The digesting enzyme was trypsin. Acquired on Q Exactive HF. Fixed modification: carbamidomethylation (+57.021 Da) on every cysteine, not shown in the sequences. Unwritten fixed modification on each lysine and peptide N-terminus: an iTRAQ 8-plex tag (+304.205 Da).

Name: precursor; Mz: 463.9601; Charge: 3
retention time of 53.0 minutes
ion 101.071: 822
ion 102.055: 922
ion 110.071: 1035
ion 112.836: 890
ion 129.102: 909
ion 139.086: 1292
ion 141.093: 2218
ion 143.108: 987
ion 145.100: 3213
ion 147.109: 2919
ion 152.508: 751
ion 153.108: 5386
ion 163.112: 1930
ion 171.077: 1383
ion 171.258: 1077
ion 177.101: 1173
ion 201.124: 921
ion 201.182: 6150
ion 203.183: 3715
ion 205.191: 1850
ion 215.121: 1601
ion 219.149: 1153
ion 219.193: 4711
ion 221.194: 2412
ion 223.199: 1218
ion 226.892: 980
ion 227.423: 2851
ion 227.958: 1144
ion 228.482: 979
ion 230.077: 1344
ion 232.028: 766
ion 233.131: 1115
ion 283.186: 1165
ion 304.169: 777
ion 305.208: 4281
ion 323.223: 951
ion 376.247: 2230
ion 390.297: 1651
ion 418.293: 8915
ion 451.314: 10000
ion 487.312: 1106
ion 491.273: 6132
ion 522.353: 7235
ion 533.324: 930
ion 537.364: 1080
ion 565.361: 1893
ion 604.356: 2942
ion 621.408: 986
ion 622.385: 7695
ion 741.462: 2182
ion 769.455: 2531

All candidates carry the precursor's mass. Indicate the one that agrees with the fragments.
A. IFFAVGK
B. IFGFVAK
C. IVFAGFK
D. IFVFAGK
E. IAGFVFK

B, peptide IFGFVAK. Tally of matched b and y ions: 3 for A, 6 for B, 2 for C, 3 for D and 2 for E.

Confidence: 0.98
Annotation:
451.314 → y1
522.353 → y2
418.293 → b1
565.361 → b2
622.385 → b3
769.455 → b4
390.297 → a1
537.364 → a2